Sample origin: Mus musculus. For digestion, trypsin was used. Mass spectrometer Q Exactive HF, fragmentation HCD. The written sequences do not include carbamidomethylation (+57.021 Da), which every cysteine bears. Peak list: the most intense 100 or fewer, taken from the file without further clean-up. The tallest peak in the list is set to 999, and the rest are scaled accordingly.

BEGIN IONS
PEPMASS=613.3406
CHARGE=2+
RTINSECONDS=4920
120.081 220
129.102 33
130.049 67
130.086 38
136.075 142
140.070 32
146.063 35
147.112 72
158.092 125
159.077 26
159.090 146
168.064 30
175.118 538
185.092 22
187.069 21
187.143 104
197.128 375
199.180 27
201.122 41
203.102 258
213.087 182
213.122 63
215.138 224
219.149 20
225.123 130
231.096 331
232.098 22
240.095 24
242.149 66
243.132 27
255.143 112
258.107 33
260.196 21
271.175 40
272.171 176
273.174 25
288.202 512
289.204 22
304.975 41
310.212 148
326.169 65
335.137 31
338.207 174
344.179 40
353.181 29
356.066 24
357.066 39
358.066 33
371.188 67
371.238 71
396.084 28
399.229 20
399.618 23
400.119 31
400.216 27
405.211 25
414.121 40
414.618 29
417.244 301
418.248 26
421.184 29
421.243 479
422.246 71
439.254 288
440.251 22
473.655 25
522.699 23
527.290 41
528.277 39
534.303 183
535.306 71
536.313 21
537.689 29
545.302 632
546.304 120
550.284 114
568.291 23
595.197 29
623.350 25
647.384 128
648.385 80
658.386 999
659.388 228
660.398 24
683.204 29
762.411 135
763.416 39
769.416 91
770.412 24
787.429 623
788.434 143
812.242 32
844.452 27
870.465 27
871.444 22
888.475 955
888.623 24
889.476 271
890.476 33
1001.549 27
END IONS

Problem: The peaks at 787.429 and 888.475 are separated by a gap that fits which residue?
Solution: The step is 101.046; threonine (T) has residue mass 101.048 and matches it.

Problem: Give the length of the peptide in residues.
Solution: Residues: 10.

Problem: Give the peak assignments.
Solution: y1 +R (175.118) | y2 +L (288.202) | y3 +E (417.244) | y4 +Q (545.302) | y5 +L (658.386) | y6 +E (787.429) | y7 +T (888.475) | b2 +(pyro)-QL (225.123) | b3 +I (338.207) | b4 +T (439.254) | b5 +E (568.291) | y1-NH3 (158.092) | y2-NH3 (271.175) | y3-H2O (399.229) | y3-NH3 (400.216) | y4-H2O (527.290) | y4-NH3 (528.277) | y6-H2O (769.416) | y7-H2O (870.465) | y7-NH3 (871.444) | b4-H2O (421.243) | b5-H2O (550.284) | a2 (197.128) | a3 (310.212) | int(IT-CO) (187.143) | int(TE-CO) (203.102) | int(TE-H2O) (213.087) | int(IT) (215.138) | int(TE) (231.096) | int(QE-H2O) (240.095) | int(LQ) (242.149) | int(EL) (243.132) | int(QE) (258.107) | int(ITE-H2O) (326.169) | int(ITE) (344.179) | int(ELQ-H2O) (353.181) | int(ELQ) (371.188) | int(TE) isotope (232.098) | y2 isotope (289.204) | y3 isotope (418.248) | b4-H2O isotope (422.246) | y4 isotope (546.304) | y5 isotope (659.388) | y6 isotope (788.434) | y7 isotope (889.476) | y7 2nd isotope (890.476)

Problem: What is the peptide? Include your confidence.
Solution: (pyro)-QLITELQELR (confidence 0.99)

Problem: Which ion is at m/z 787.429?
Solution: The identity of the m/z 787.429 peak is y6: the last 6 residues (ELQELR), charge 1+.

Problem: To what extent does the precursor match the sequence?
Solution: The expected m/z is 613.3430, making the error -3.9 ppm.

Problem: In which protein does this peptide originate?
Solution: Kinetochore protein Spc24 (Spc24, Q9D083), residues 103 to 112.